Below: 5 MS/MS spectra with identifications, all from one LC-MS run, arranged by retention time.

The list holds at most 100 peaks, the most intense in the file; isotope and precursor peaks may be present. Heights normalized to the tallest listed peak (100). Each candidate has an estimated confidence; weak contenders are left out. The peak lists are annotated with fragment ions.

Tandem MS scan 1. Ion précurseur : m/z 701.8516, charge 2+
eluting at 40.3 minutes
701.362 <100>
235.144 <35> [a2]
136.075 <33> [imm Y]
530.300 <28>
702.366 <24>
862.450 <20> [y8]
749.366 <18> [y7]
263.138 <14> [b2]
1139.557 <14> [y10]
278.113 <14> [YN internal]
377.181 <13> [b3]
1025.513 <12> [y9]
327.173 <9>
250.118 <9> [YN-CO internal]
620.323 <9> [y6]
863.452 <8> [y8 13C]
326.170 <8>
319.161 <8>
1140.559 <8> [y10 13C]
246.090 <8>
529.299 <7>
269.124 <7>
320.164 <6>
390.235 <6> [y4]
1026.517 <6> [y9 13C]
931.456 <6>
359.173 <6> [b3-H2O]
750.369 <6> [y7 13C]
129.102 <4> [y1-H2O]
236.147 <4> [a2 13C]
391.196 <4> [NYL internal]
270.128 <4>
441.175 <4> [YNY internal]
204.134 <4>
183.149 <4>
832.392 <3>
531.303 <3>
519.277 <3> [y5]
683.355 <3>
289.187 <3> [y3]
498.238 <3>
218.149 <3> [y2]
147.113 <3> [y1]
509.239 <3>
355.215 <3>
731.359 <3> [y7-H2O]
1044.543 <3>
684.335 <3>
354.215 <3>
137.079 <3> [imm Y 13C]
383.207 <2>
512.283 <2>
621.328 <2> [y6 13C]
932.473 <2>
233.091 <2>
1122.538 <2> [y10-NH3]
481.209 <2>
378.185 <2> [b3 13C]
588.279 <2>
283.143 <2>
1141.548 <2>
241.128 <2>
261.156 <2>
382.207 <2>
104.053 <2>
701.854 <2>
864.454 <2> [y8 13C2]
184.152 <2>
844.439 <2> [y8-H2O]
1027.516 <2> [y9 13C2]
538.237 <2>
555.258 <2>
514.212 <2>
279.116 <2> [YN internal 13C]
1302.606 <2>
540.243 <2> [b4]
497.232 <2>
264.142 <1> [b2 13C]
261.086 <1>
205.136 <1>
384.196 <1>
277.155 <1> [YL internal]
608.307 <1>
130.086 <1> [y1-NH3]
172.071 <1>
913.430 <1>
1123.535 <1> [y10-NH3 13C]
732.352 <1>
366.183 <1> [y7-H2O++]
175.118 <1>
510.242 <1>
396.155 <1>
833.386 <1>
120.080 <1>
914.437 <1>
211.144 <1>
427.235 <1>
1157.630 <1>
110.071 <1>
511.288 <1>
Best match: VYNYLETETAAK via the M+1 peak
How sure: 99%
Other contenders: none in contention

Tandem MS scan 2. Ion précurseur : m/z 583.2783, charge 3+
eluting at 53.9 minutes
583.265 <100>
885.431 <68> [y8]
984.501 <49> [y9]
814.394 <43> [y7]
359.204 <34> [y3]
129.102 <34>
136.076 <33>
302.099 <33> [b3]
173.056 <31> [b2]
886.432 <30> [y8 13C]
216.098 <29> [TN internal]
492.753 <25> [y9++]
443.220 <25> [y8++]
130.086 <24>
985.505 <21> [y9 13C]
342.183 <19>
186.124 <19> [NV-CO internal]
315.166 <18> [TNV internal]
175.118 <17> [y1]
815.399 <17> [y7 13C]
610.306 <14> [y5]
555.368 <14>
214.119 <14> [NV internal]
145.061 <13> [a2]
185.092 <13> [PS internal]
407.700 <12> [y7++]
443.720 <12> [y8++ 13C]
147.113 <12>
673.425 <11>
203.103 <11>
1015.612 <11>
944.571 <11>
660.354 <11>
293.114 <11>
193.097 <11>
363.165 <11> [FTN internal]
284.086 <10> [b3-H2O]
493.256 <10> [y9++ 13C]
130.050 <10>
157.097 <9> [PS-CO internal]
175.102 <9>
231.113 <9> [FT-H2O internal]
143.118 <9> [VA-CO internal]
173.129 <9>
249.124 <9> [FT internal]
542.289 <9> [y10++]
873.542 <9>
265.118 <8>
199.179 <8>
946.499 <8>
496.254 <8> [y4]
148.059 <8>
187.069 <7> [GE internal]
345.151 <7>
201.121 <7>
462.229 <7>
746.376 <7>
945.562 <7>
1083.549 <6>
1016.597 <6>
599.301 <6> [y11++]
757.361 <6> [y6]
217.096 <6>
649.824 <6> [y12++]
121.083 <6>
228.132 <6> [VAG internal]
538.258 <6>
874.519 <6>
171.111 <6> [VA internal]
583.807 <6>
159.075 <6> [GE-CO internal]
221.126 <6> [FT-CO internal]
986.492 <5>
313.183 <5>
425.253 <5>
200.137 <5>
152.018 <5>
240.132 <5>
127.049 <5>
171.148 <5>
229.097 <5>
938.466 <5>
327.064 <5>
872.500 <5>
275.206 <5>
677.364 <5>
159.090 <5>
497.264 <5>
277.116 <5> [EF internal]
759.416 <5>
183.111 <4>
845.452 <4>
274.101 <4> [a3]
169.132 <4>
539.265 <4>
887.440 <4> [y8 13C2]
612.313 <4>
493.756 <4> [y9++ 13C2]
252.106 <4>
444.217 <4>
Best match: DGEFTNVVAGFNHPSR via the M+1 peak
How sure: 99%
Other contenders: none in contention

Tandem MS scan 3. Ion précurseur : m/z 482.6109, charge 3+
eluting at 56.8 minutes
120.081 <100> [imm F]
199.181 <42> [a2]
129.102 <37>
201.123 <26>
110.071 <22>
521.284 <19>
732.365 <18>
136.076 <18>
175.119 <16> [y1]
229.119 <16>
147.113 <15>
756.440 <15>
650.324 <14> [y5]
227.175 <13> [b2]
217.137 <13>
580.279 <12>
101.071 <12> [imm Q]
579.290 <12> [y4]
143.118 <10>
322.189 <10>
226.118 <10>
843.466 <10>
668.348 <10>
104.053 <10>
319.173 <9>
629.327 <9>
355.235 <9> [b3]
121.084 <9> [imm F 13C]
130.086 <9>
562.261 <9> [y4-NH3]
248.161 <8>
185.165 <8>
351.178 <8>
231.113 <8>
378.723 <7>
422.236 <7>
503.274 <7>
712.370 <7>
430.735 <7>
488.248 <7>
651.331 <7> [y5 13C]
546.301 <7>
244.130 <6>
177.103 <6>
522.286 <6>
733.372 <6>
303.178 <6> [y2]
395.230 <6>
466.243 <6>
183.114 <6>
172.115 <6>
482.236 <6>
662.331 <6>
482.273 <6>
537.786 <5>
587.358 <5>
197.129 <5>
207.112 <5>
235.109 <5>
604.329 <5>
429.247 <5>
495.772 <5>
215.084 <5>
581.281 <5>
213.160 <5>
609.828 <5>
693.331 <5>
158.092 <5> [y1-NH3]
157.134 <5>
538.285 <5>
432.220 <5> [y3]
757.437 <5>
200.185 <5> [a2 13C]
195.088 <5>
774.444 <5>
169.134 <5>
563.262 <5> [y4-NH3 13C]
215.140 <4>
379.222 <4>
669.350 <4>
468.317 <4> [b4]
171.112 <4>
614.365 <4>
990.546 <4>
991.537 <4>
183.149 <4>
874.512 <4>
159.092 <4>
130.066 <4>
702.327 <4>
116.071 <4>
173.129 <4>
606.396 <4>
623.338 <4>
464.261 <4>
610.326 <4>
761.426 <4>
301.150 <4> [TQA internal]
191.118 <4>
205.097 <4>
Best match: LIQLPTQAFEQR via the M+2 peak
How sure: 90%
Other contenders: none in contention

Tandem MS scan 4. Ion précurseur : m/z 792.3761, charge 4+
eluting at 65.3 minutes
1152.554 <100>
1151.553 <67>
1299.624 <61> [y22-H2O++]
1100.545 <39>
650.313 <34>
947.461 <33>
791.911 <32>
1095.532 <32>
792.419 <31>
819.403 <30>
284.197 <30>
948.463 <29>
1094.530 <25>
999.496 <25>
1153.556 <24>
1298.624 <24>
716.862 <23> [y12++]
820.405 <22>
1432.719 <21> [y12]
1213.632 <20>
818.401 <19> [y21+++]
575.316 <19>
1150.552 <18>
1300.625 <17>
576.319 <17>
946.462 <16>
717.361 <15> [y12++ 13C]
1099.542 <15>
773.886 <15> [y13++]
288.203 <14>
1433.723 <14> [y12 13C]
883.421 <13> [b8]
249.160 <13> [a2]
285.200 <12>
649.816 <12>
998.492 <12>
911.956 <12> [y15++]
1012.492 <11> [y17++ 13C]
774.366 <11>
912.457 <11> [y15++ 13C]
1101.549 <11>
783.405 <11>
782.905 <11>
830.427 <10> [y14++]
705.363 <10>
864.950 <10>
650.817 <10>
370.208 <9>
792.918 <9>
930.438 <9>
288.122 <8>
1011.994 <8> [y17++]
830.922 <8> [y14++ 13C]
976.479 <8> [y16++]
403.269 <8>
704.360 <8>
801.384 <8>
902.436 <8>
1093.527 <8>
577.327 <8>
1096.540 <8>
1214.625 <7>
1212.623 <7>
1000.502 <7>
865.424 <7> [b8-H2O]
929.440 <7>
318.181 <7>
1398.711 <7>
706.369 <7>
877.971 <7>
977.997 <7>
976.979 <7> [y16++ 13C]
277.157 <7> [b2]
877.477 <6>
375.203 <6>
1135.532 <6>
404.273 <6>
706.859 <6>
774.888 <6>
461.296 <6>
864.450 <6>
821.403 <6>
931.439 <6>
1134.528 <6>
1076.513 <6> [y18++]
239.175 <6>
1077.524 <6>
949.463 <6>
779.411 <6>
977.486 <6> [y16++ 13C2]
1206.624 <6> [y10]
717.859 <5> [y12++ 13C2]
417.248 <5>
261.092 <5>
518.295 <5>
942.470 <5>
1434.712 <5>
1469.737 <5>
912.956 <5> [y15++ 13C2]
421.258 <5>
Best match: LYGTDYVAMEAEYLNPETTDDKKEELK via the M+1 peak
How sure: 99%
Other contenders: none in contention

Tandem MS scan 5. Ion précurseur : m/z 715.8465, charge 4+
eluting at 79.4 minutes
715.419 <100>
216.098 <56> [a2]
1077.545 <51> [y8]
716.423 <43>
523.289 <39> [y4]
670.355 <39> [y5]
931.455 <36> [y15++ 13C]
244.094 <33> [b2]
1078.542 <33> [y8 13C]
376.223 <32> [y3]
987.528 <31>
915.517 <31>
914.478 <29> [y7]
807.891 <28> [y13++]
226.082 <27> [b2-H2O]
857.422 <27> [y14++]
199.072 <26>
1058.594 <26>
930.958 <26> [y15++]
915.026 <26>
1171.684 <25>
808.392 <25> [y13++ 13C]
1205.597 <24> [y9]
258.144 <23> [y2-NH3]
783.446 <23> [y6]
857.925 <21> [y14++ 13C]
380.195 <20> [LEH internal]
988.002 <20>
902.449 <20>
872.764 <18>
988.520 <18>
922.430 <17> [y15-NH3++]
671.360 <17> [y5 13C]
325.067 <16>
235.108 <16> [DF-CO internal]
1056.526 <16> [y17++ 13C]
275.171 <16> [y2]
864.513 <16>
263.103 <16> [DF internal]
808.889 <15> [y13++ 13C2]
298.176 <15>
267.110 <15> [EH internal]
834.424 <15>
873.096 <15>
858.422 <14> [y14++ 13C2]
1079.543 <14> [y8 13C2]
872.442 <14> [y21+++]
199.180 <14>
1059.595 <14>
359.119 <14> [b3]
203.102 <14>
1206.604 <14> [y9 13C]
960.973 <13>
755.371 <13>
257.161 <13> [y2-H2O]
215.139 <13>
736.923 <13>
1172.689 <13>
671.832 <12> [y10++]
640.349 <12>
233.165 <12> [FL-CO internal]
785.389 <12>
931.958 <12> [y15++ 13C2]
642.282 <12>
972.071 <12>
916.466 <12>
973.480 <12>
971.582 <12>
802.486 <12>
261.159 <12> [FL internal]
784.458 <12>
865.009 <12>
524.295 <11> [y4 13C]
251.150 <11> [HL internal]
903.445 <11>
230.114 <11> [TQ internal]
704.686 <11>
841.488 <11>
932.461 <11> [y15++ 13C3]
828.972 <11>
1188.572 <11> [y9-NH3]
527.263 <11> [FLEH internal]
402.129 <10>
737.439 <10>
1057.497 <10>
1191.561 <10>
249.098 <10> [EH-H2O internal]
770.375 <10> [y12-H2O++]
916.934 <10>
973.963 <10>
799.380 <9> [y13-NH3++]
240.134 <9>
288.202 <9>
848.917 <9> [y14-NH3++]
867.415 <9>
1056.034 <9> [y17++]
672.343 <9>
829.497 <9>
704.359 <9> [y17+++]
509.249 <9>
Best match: NEDFLEHLFVGTNHQYMLFFTQK via the M+2 peak
How sure: 99%
Other contenders: none in contention

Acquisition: Species: Maribacter sp. MAR_2009_72. The sample: strain: MAR_2009_72 (DSM 29384); material: cells; medium: HaHa_100V with 0.3 g/L casamino acids; treatment: galactose; dose: 2 g/L; time: harvest at OD600 0.25. Protein cleavage by trypsin. Fragmentation by HCD; spectra measured on Q Exactive HF.